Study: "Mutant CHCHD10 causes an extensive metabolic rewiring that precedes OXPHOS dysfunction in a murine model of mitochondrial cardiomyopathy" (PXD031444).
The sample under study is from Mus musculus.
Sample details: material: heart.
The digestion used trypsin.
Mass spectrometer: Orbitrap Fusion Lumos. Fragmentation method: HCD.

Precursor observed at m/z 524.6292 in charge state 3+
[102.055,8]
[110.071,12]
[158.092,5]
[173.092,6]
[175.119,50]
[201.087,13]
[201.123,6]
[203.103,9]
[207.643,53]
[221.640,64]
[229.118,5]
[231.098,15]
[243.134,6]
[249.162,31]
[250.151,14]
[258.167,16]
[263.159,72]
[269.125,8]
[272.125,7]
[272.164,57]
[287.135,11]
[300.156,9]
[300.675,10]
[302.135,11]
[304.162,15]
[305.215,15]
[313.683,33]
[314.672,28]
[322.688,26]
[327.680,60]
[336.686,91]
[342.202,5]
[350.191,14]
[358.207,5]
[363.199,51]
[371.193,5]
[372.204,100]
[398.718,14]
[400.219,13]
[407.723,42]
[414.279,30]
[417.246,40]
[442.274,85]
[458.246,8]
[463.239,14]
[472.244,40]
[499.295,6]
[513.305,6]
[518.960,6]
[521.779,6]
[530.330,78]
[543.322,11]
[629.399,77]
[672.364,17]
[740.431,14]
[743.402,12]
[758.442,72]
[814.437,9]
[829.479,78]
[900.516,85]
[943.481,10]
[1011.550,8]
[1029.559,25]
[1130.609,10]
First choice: [+304.2071]-HTEAAEVLLER - 0.99
Mods: a TMTpro tag on the N-terminus | Elemental formula: C62[13C]7H115N17[15N]2O22 | Mass error: +1.1 ppm | Bonds covered: 10 of 10 | Source protein: 3-hydroxyisobutyryl-CoA hydrolase, mitochondrial (Hibch, Q8QZS1) | Residues: 31-41 | Taxon: Mus musculus | Peptide ends: one end was not made by the enzyme | Stretches of unproven order: none
Fragment matches:
[102.055,8] = immonium E
[110.071,12] = immonium H
[158.092,5] = y1-NH3
[173.092,6] = int EA-CO
[175.119,50] = y1
[201.087,13] = int EA
[201.123,6] = int EV-CO
[203.103,9] = int TE-CO
[207.643,53] = ?
[221.640,64] = b1²⁺
[229.118,5] = int EV
[231.098,15] = int TE
[243.134,6] = int LE
[249.162,31] = ?
[250.151,14] = ?
[258.167,16] = ?
[263.159,72] = b2-H2O²⁺
[269.125,8] = ?
[272.125,7] = int EAA
[272.164,57] = b2²⁺
[287.135,11] = y2-NH3
[300.156,9] = int AEV
[300.675,10] = ?
[302.135,11] = int TEA
[304.162,15] = y2
[305.215,15] = intact tag
[313.683,33] = ?
[314.672,28] = ?
[322.688,26] = ?
[327.680,60] = b3-H2O²⁺
[336.686,91] = b3²⁺
[342.202,5] = int EVL
[350.191,14] = ?
[358.207,5] = ?
[363.199,51] = b4-H2O²⁺
[371.193,5] = int AAEV
[372.204,100] = b4²⁺
[398.718,14] = b5-H2O²⁺
[400.219,13] = y3-NH3
[407.723,42] = b5²⁺
[414.279,30] = a1
[417.246,40] = y3
[442.274,85] = b1
[458.246,8] = ?
[463.239,14] = b6-H2O²⁺
[472.244,40] = b6²⁺
[499.295,6] = ?
[513.305,6] = y4-NH3
[518.960,6] = ?
[521.779,6] = b7²⁺
[530.330,78] = y4
[543.322,11] = b2
[629.399,77] = y5
[672.364,17] = b3
[740.431,14] = y6-H2O
[743.402,12] = b4
[758.442,72] = y6
[814.437,9] = b5
[829.479,78] = y7
[900.516,85] = y8
[943.481,10] = b6
[1011.550,8] = y9-H2O
[1029.559,25] = y9
[1130.609,10] = y10